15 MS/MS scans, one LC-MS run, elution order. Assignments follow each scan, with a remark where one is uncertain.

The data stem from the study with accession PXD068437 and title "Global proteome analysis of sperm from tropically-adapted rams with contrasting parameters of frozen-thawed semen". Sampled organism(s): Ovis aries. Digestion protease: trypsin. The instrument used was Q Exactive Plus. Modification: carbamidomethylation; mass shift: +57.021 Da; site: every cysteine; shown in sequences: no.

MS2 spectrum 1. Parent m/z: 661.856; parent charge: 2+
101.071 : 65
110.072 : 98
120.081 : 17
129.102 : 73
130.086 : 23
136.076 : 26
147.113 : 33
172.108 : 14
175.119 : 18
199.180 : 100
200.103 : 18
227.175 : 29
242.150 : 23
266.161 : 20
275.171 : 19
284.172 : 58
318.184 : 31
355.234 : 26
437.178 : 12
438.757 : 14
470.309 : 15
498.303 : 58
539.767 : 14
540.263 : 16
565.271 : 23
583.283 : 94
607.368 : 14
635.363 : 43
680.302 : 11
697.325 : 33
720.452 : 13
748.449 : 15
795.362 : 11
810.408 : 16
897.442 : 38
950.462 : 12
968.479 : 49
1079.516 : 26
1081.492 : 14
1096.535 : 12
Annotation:
147.113	y1 +K
284.172	y2 +H
583.283	y5 +PSD
697.325	y6 +N
810.408	y7 +L
897.442	y8 +S
968.479	y9 +A
1096.535	y10 +Q
227.175	b2 +II
355.234	b3 +Q
129.102	y1-H2O
130.086	y1-NH3
266.161	y2-H2O
565.271	y5-H2O
680.302	y6-NH3
950.462	y9-H2O
1079.516	y10-NH3
539.767	y10-H2O²⁺
540.263	y10-NH3²⁺
199.180	a2
172.108	QA-CO internal
200.103	QA internal
242.150	IQ internal
437.178	PSDH internal
101.071	immonium Q
110.072	immonium H
Proposed peptide: IIQASLNPSDHK
Confidence: 0.99
Next best: none
Theoretical neutral mass: 1321.6990 Da
Order not shown by the fragments: P8-D10

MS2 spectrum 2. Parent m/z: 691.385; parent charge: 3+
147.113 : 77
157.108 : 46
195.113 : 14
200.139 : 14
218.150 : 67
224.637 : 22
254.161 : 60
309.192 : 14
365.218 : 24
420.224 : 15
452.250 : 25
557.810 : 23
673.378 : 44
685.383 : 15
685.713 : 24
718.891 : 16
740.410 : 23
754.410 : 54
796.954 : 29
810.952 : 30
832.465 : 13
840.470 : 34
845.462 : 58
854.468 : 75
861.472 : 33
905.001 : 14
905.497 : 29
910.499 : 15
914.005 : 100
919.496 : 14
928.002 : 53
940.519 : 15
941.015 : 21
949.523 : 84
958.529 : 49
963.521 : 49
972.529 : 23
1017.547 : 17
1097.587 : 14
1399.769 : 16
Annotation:
147.113	y1 +K
218.150	y2 +A
365.218	y3 +F
452.250	y4 +S
1399.769	y13
254.161	b2 +RP
224.637	b4²⁺ +PP
673.378	b6 +PQ
557.810	b10²⁺
718.891	b13²⁺ +PPQ
754.410	b14²⁺ +A
810.952	b15²⁺ +L
854.468	b16²⁺ +S
928.002	b17²⁺ +F
963.521	b18²⁺ +A
200.139	y2-H2O
940.519	y9-H2O
949.523	y18-H2O²⁺
1097.587	b10-NH3
845.462	b16-H2O²⁺
919.496	b17-NH3²⁺
685.383	precursor-H2O³⁺
685.713	precursor-NH3³⁺
195.113	PP internal
420.224	PPPQ internal
Proposed peptide: RPPPPQPSTRPPQALSFAK
Confidence: 0.99
Next best: none
Theoretical neutral mass: 2071.1327 Da
Protein's organism: Ovis aries
Order not shown by the fragments: R1-P2, P5-Q6, P7-R10, P11-Q13

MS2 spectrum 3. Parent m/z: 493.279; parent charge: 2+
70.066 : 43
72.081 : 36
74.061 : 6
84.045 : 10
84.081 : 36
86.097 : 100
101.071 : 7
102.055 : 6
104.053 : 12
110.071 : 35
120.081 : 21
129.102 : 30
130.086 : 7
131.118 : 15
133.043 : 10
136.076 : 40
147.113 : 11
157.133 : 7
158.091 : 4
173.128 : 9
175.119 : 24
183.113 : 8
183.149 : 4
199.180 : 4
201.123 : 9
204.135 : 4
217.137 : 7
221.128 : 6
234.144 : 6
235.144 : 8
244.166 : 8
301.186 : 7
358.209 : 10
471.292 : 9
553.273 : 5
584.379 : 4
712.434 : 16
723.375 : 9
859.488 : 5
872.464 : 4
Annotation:
147.113	y1 +K
244.166	y2 +P
301.186	y3 +G
358.209	y4 +G
471.292	y5 +L
584.379	y6 +I
712.434	y8 +GA
872.464	y9 +C
129.102	y1-H2O
130.086	y1-NH3
70.066	immonium P
84.081	immonium K-NH3
86.097	immonium L/I
133.043	immonium C(cam)
Proposed peptide: LCGAILGGPK
Confidence: 0.99
Next best: none
Theoretical neutral mass: 984.5426 Da
Order not shown by the fragments: G3-A4

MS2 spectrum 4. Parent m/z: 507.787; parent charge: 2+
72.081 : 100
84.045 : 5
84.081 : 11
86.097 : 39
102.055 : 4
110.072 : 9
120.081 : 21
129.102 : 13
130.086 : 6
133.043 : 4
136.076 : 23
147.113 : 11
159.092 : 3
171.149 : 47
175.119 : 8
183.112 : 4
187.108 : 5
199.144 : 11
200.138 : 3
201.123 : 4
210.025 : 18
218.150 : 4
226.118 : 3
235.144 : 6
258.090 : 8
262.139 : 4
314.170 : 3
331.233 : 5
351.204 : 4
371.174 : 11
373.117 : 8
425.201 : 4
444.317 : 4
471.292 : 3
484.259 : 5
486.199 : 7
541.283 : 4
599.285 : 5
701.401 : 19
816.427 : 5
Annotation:
147.113	y1 +K
218.150	y2 +A
331.233	y3 +L
444.317	y4 +L
701.401	y6 +PC
351.204	y6²⁺
816.427	y7 +D
199.144	b2 +VV
314.170	b3 +D
129.102	y1-H2O
130.086	y1-NH3
200.138	y2-H2O
201.123	y2-NH3
171.149	a2
258.090	PC internal
371.174	PCL internal
373.117	DPC internal
484.259	PCLL internal
486.199	DPCL internal
72.081	immonium V
84.081	immonium K-NH3
86.097	immonium L/I
133.043	immonium C(cam)
Proposed peptide: VVDPCLLAK
Confidence: 0.99
Next best: none
Theoretical neutral mass: 1013.5580 Da
Protein's organism: Ovis aries
Order not shown by the fragments: P4-C5

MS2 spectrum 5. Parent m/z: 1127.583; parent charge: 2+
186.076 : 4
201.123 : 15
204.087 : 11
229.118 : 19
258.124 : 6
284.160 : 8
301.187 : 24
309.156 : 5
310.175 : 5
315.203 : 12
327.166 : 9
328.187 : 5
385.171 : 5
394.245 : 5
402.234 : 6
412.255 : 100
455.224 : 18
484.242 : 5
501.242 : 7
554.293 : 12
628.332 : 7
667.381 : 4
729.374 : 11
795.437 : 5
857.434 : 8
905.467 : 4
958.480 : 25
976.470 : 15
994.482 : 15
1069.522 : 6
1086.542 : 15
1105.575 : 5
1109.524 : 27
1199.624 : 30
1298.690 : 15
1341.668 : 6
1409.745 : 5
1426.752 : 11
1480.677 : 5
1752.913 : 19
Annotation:
315.203	y3 +PAK
412.255	y4 +P
628.332	y6 +SE
729.374	y7 +T
857.434	y8 +Q
958.480	y9 +T
1086.542	y10 +Q
1199.624	y11 +L
1298.690	y12 +V
1426.752	y13 +Q
1752.913	y16 +PTQ
229.118	b2 +EV
328.187	b3 +V
394.245	y4-H2O
1069.522	y10-NH3
310.175	b3-H2O
484.242	b5-H2O
201.123	a2
309.156	PTQ-H2O internal
327.166	PTQ internal
455.224	PTQQ internal
554.293	PTQQV internal
667.381	PTQQVL internal
Proposed peptide: EVVSSPTQQVLQTQTSEPPAK
Confidence: 0.99
Next best: none
Theoretical neutral mass: 2253.1489 Da
Order not shown by the fragments: E1-V2, P6-Q8, S16-E17, P19-K21

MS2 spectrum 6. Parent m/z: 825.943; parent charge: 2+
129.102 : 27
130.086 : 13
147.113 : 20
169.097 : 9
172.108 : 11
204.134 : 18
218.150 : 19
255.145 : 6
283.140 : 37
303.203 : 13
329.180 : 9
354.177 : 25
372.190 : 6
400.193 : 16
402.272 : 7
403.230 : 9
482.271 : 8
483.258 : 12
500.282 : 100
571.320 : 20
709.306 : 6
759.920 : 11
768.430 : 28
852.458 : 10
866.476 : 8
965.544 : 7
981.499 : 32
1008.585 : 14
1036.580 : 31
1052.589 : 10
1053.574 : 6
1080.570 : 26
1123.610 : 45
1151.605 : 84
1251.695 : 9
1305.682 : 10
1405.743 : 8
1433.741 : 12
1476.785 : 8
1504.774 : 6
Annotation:
147.113	y1 +K
218.150	y2 +A
403.230	y4 +GQ
500.282	y5 +P
571.320	y6 +A
1251.695	y12
768.430	y14²⁺ +QR
400.193	b3 +DQR
852.458	b7
981.499	b8 +E
1080.570	b9 +V
1151.605	b10 +A
1305.682	b12 +PG
1433.741	b13 +Q
1504.774	b14 +A
129.102	y1-H2O
130.086	y1-NH3
329.180	y3-NH3
483.258	y5-NH3
759.920	y14-NH3²⁺
1123.610	a10
1405.743	a13
1476.785	a14
169.097	AP internal
283.140	PGQ internal
354.177	APGQ internal
Proposed peptide: DQRPLLEEVAPGQAK
Confidence: 0.99
Next best: none
Theoretical neutral mass: 1649.8737 Da
Protein's organism: Ovis aries
Order not shown by the fragments: Q2-R3, P4-E7

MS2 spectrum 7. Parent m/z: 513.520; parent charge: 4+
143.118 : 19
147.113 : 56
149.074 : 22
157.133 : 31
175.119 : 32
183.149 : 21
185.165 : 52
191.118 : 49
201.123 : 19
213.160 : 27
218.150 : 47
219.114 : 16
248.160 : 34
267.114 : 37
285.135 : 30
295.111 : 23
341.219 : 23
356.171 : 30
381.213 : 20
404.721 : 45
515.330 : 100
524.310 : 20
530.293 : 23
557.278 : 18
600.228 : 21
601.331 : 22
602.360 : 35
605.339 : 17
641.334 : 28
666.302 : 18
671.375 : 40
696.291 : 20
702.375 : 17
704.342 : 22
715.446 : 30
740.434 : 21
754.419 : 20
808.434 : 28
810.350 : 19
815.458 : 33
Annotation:
147.113	y1 +K
641.334	y5
754.419	y6 +L
219.114	b2 +FA
191.118	a2
Proposed peptide: FAILHEDLDDKLTQHQK
Confidence: 0.90
Next best: none
Theoretical neutral mass: 2050.0484 Da
Order not shown by the fragments: F1-A2, I3-K11, T13-Q16
Probable co-eluting peptide: AFHFYLTK [z=2] - y2 248.160, b3 356.171, y4 524.310, b5 666.302, y5 671.375, y6 808.434

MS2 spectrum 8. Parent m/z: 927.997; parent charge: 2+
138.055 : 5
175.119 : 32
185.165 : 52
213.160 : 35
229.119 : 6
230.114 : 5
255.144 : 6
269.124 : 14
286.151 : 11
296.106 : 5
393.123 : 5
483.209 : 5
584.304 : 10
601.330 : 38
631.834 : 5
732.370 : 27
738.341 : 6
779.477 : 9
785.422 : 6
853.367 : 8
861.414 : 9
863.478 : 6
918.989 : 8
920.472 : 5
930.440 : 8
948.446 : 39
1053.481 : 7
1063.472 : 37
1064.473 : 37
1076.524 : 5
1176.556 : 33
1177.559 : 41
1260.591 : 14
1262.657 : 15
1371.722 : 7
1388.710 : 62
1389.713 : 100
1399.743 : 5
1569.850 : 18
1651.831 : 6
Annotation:
175.119	y1 +R
779.477	y7
1262.657	y11
631.834	y11²⁺
1569.850	y14 +PPL
785.422	y14²⁺
863.478	y15²⁺ +R
286.151	b2 +ER
1076.524	b9
1399.743	b12 +PIL
255.144	y2-NH3
269.124	b2-NH3
918.989	precursor-H2O²⁺
Proposed peptide: ERPPLPPCEPILPSPR
Confidence: 0.90
Next best: none
Theoretical neutral mass: 1853.9822 Da
Protein's organism: Ovis aries
Order not shown by the fragments: P3-L5, P6-E9, P10-L12, P13-P15

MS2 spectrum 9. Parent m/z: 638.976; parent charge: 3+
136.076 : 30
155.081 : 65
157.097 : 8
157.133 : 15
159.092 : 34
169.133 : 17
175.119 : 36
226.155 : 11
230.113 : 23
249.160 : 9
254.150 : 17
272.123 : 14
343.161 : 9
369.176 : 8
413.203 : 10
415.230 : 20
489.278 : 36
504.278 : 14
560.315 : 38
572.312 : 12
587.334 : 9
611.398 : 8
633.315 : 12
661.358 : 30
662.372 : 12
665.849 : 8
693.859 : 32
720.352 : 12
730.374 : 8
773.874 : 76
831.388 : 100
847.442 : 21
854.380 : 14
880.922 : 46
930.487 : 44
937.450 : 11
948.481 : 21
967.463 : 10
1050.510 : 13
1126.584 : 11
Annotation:
175.119	y1 +R
504.278	y4 +SLE
633.315	y5 +E
720.352	y6 +S
930.487	y8 +PI
572.312	y10²⁺ +GR
693.859	y12²⁺ +GW
773.874	y13²⁺ +C
831.388	y14²⁺ +D
880.922	y15²⁺ +V
155.081	b2 +GP
254.150	b3 +V
369.176	b4 +D
1126.584	y10-NH3
226.155	a3
159.092	immonium W
Proposed peptide: GPVDCGWGRPISESLER
Confidence: 0.99
Next best: none
Theoretical neutral mass: 1913.9054 Da
Order not shown by the fragments: G1-P2, G6-W7, G8-R9, P10-I11, S14-E16
Probable co-eluting peptide: VGDAIPSVEVFEKEPGNK [z=3] - b2 157.097, b3 272.123, b4 343.161, y4 415.230, y8 948.481

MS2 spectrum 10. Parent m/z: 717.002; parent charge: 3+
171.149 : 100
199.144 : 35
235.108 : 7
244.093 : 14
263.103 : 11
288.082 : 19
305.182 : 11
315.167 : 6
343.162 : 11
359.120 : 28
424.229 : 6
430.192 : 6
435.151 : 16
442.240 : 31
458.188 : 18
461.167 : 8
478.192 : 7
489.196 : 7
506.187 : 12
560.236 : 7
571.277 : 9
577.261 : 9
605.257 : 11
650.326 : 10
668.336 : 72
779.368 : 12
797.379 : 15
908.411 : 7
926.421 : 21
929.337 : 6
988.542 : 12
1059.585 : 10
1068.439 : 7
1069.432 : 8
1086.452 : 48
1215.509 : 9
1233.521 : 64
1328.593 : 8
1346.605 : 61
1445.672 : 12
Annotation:
305.182	y3 +GTK
442.240	y4 +H
668.336	y6 +PE
797.379	y7 +E
926.421	y8 +E
1086.452	y9 +C
1233.521	y10 +F
1346.605	y11 +L
1445.672	y12 +V
199.144	b2 +VV
424.229	y4-H2O
650.326	y6-H2O
779.368	y7-H2O
908.411	y8-H2O
1068.439	y9-H2O
1069.432	y9-NH3
1215.509	y10-H2O
1328.593	y11-H2O
171.149	a2
235.108	FD-CO internal
244.093	GDA internal
263.103	FD internal
288.082	DGD internal
343.162	GDAV internal
359.120	DGDA internal
435.151	FDGD internal
Proposed peptide: VVFDGDAVLFCEEPEHGTK
Confidence: 0.99
Next best: none
Theoretical neutral mass: 2147.9834 Da
Order not shown by the fragments: F3-A7, P14-E15, G17-K19

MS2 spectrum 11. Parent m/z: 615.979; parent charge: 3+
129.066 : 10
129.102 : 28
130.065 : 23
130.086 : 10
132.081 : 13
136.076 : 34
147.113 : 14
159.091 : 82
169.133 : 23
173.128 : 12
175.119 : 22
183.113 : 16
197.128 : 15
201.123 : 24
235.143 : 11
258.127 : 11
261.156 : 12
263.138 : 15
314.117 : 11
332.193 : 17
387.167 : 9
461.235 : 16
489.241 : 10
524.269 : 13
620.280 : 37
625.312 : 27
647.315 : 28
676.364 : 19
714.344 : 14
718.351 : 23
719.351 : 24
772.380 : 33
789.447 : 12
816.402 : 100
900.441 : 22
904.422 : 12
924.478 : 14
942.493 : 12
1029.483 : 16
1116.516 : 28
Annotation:
147.113	y1 +K
261.156	y2 +N
332.193	y3 +A
461.235	y4 +E
647.315	y5 +W
718.351	y6 +A
904.422	y7 +W
942.493	b8
129.102	y1-H2O
130.086	y1-NH3
714.344	b6-H2O
924.478	b8-H2O
201.123	a2
387.167	AWE internal
136.076	immonium Y
159.091	immonium W
Proposed peptide: EVYKDPPLWAWEANK
Confidence: 0.99
Next best: none
Theoretical neutral mass: 1844.9097 Da
Order not shown by the fragments: E1-L8

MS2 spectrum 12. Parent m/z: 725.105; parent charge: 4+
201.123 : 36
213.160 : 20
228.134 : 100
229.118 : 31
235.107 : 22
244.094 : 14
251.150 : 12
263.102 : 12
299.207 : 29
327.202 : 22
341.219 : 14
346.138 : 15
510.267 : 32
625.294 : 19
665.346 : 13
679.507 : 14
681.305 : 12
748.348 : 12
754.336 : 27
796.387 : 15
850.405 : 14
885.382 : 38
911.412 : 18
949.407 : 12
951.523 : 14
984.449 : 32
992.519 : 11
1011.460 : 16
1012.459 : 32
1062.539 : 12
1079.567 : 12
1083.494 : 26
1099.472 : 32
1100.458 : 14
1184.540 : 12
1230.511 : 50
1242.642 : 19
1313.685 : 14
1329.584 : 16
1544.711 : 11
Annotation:
681.305	y5
949.407	y7 +HM
228.134	b3 +VGA
327.202	b4 +V
748.348	y6-CH4SO
1544.711	y14-CH4SO
665.346	b14-NH3²⁺
299.207	a4
Proposed peptide: VGAVIVEQDGAHLGLTSVSDHMNLCM[+15.9949]K
Confidence: 0.55
Next best: none
Probable co-eluting peptide: IDSLM[+15.9949]ENDREQSHVMDVMEDSFTR [z=4] - b2 229.118, y4 510.267, y5 625.294, y6 754.336, y7 885.382, y8 984.449, y9 1099.472, y10 1230.511, y11 1329.584

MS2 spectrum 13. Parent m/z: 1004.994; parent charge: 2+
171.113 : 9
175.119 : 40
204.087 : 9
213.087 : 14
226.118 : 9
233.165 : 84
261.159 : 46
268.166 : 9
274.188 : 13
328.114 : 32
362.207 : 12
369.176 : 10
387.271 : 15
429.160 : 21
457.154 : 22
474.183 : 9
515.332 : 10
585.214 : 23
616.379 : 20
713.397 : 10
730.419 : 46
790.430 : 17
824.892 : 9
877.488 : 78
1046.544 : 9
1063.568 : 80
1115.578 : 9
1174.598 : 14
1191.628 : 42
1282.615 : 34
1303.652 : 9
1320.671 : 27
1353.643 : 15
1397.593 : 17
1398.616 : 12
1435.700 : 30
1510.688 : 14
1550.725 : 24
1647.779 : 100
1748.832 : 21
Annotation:
175.119	y1 +R
274.188	y2 +V
387.271	y3 +L
515.332	y4 +Q
616.379	y5 +T
730.419	y6 +N
877.488	y7 +F
1063.568	y8 +W
1191.628	y9 +Q
1320.671	y10 +E
1435.700	y11 +D
1550.725	y12 +D
1647.779	y13 +P
1748.832	y14 +T
261.159	b2 +FI
362.207	b3 +T
713.397	y6-NH3
1046.544	y8-NH3
1174.598	y9-NH3
1303.652	y10-NH3
233.165	a2
213.087	PD internal
328.114	PDD internal
429.160	TPDD internal
457.154	PDDE internal
585.214	PDDEQ internal
Proposed peptide: FITPDDEQWFNTQLVR
Confidence: 0.99
Next best: none
Theoretical neutral mass: 2007.9690 Da
Order not shown by the fragments: F1-I2

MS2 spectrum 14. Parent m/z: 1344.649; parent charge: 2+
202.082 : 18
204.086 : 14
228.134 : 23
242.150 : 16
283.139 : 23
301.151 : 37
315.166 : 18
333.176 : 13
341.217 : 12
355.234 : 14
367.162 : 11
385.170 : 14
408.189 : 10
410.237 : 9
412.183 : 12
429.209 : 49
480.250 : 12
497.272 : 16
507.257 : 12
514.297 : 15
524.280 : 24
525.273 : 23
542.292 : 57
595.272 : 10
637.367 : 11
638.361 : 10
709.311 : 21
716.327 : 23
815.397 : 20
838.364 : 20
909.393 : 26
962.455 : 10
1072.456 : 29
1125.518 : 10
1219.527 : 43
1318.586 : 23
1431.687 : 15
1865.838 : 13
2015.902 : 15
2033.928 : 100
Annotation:
333.176	y3 +GEK
595.272	y5 +FD
709.311	y6 +N
838.364	y7 +E
909.393	y8 +A
1072.456	y9 +Y
1219.527	y10 +F
1318.586	y11 +V
1431.687	y12 +L
1865.838	y16
2033.928	y18 +PA
202.082	b2 +NS
301.151	b3 +V
429.209	b4 +Q
542.292	b5 +L
315.166	y3-H2O
2015.902	y18-H2O
283.139	b3-H2O
412.183	b4-NH3
524.280	b5-H2O
525.273	b5-NH3
637.367	b6-H2O
514.297	a5
228.134	VQ internal
242.150	QL internal
341.217	VQL internal
355.234	QLI internal
385.170	PASE internal
Proposed peptide: NSVQLIPASESMLVFYAENFDGEK
Confidence: 0.99
Next best: none
Theoretical neutral mass: 2687.2789 Da
Order not shown by the fragments: N1-S2, P7-A8, S9-M12, F20-D21, G22-K24

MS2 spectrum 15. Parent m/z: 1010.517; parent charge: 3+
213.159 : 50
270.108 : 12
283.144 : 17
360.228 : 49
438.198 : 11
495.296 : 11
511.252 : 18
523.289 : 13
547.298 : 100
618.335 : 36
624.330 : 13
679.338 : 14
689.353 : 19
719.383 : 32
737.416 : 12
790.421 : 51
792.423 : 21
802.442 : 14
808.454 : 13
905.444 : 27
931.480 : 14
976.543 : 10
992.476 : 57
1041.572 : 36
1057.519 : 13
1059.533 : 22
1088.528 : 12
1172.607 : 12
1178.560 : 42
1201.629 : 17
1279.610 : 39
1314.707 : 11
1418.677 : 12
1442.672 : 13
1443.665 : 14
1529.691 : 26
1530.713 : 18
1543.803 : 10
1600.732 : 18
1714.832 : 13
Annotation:
689.353	y6
802.442	y7 +L
931.480	y8 +E
1059.533	y9 +Q
1172.607	y10 +L
1543.803	y13 +LEE
213.159	b2 +LV
Proposed peptide: LVEEQENKFQAAVLEELQELSNEALR
Confidence: 0.90
Next best: none
Theoretical neutral mass: 3028.5353 Da
Protein's organism: Ovis aries
Order not shown by the fragments: L1-V2, E3-V13, L14-E16, S21-R26
Probable co-eluting peptide: VIFYPAPGDGALLLASYTWSDATAPFAGR [z=3] - b3 360.228, b4 523.289, y5 547.298, y6 618.335, y7 719.383, y8 790.421, y9 905.444, y10 992.476, y11 1178.560, b13 1314.707, y13 1442.672, y14 1529.691, y15 1600.732